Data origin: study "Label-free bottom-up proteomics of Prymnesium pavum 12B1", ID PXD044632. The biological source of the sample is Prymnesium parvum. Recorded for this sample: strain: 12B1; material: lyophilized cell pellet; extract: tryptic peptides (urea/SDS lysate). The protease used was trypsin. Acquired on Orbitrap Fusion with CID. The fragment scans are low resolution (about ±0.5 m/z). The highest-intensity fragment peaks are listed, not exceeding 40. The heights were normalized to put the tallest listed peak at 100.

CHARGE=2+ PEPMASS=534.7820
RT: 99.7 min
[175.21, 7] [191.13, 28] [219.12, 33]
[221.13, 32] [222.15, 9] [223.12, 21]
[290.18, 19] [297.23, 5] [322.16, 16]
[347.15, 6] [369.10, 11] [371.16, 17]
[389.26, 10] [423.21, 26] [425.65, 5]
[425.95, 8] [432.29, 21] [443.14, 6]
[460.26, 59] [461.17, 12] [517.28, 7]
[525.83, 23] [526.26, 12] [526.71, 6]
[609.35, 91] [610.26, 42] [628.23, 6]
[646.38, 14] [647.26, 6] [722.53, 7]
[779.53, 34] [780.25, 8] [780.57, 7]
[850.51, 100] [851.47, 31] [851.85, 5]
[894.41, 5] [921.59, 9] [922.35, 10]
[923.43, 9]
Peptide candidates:
#1 FAAGLWTFR	99%
Bonds covered: 8 of 8 | Species: Prymnesium parvum | Order taken from the database: none
Ions assigned: y7 850.51 | y4 609.35 | b5 460.26 | y4 13C 610.26 | y6 779.53 | b2 219.12 | y7 13C 851.47 | a2 191.13 | y3 423.21 | precursor-H2O(2+) 525.83 | a5 432.29 | b3 290.18 | y2 322.16 | b6 646.38 | b5 13C 461.17 | y8 921.59 | y7(2+) 425.95 | y5 722.53 | y1 175.21 | b6-H2O 628.23 | b6 13C 647.26 | b4 347.15 | b8 894.41